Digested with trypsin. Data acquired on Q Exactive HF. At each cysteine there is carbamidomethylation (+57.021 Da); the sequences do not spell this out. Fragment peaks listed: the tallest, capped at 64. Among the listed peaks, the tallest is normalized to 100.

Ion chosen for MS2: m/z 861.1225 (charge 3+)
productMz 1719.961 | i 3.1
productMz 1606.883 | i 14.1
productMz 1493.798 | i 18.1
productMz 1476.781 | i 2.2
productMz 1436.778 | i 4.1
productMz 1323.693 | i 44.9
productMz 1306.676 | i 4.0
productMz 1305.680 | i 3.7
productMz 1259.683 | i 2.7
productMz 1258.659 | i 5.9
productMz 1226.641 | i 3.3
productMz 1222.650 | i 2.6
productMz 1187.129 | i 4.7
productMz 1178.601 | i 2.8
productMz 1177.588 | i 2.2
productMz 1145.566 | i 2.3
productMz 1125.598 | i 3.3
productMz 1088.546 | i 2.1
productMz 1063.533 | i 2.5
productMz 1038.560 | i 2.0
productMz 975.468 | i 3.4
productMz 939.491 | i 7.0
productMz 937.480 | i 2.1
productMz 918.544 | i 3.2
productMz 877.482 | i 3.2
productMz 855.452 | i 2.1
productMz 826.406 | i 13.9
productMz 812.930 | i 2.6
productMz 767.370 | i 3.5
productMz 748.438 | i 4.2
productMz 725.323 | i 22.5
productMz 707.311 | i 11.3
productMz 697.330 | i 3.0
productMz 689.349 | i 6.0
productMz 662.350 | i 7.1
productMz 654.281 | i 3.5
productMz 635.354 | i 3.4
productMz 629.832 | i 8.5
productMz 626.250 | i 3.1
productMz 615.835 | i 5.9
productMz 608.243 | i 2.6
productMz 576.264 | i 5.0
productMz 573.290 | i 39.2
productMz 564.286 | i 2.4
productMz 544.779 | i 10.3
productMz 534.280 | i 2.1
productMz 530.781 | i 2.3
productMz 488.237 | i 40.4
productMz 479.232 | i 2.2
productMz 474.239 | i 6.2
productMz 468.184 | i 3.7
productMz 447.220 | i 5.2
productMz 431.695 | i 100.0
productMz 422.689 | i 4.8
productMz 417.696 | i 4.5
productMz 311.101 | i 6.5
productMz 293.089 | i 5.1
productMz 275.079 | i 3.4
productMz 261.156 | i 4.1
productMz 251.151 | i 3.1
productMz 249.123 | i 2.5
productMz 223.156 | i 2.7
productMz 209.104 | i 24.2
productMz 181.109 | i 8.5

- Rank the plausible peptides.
  HASGDASVHIIGLPTSVIHIEGENK - 99%

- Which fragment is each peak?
  a2 181.11
b2 209.10
internal HI-CO 223.16
internal HI 251.15
y2 261.16
b9-H2O++ 422.69
b9++ 431.70
y4 447.22
b5 468.18
b10-H2O++ 479.23
b10++ 488.24
b11++ 544.78
b12-H2O++ 564.29
b12++ 573.29
y5 576.26
b7-H2O 608.24
b7 626.25
b13++ 629.83
internal PTSVIH 635.35
y12++ 662.35
y6 689.35
a8 697.33
b8-H2O 707.31
b8 725.32
b17-H2O++ 812.93
y7 826.41
y8 939.49
b10 975.47
y9 1038.56
b11 1088.55
y10 1125.60
b12 1145.57
y23++ 1187.13
y24++ 1222.65
y11 1226.64
b13 1258.66
y12-H2O 1305.68
y12-NH3 1306.68
y12 1323.69
y13 1436.78
y14-NH3 1476.78
y14 1493.80
y15 1606.88
y16 1719.96

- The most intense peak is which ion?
  The signal at m/z 431.695 corresponds to b9++, namely the first 9 residues (HASGDASVH), charge 2+.

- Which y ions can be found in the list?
  y2, y4, y5, y6, y7, y8, y9, y10, y11, y12, y13, y14, y15, y16, y23 and y24.

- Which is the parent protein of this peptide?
  Apolipophorins (Q9U943, Locusta migratoria), residues 2357 to 2381.

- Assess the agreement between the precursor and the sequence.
  Computed m/z 861.1171, giving +6.2 ppm error.